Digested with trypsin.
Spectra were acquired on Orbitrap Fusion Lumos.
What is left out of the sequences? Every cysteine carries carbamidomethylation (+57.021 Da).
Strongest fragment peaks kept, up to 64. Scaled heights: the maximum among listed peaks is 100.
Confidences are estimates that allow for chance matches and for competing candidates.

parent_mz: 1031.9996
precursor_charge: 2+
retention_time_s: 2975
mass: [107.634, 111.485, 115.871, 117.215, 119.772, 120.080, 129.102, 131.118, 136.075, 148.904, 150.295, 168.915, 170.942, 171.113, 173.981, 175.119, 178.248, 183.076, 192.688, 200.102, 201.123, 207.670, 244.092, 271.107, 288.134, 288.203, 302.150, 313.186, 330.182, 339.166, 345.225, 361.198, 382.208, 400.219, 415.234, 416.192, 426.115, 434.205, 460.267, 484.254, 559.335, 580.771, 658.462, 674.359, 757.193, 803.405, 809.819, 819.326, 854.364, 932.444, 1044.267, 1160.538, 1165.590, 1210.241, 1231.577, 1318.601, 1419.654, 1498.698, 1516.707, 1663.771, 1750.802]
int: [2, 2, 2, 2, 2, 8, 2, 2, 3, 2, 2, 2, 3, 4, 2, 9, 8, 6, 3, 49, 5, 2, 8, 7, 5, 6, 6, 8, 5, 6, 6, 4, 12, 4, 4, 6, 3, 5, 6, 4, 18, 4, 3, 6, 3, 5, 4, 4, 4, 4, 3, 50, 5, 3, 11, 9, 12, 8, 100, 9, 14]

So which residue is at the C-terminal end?
Arginine, symbol R.

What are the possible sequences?
1. AQISFPTSAPMEEDVVWR	0.99

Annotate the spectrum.
- imm. F, 120.080
- y(1)+, 175.119
- b(2)-NH3+, 183.076
- b(2)+, 200.102
- internal IS, 201.123
- b(3)+, 313.186
- y(2)+, 361.198
- b(4)-H2O+, 382.208
- b(4)+, 400.219
- y(3)+, 460.267
- y(4)+, 559.335
- y(9)++, 580.771
- y(5)+, 674.359
- y(6)+, 803.405
- y(7)+, 932.444
- y(9)+, 1160.538
- y(10)+, 1231.577
- y(11)+, 1318.601
- y(12)+, 1419.654
- y(13)-H2O+, 1498.698
- y(13)+, 1516.707
- y(14)+, 1663.771
- y(15)+, 1750.802

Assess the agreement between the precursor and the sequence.
m/z calculated: 1031.9988. Resulting error: +0.8 ppm.

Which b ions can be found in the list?
b2, b3 and b4.

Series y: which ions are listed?
y1, y2, y3, y4, y5, y6, y7, y9, y10, y11, y12, y13, y14 and y15.